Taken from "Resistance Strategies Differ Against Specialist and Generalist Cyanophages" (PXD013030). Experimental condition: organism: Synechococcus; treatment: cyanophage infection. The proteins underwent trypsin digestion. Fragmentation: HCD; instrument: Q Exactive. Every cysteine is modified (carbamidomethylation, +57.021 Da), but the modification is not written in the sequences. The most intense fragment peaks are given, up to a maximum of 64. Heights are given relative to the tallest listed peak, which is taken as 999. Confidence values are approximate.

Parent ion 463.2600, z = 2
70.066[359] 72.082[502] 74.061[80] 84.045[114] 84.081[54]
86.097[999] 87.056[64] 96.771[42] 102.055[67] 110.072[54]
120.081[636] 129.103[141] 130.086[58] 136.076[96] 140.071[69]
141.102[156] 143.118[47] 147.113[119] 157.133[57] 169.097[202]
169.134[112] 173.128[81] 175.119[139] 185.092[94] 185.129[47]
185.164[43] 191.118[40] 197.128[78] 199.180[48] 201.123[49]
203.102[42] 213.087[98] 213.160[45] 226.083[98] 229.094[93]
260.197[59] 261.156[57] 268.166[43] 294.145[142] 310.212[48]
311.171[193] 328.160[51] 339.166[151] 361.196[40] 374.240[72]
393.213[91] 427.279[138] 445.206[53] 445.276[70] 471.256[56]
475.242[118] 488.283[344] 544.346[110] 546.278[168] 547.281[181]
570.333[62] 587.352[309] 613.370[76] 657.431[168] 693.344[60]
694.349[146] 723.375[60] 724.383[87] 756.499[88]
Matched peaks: 147.11 = y1; 260.20 = y2; 374.24 = y3; 488.28 = y4; 587.35 = y5; 226.08 = b2; 339.17 = b3; 129.10 = y1-H2O; 130.09 = y1-NH3; 471.26 = y4-NH3; 84.05 = a1; 311.17 = a3; 328.16 = internal VNN; 72.08 = imm(V); 84.08 = imm(K-NH3); 86.10 = imm(L/I); 87.06 = imm(N)
Rank 1: (-17.03)-QNIVNNIK
P(correct): 0.99
Other contenders: -
Chemical formula: C40H68N12O13; Precursor mass error: +2.8 ppm; Measured neutral mass: 924.505 Da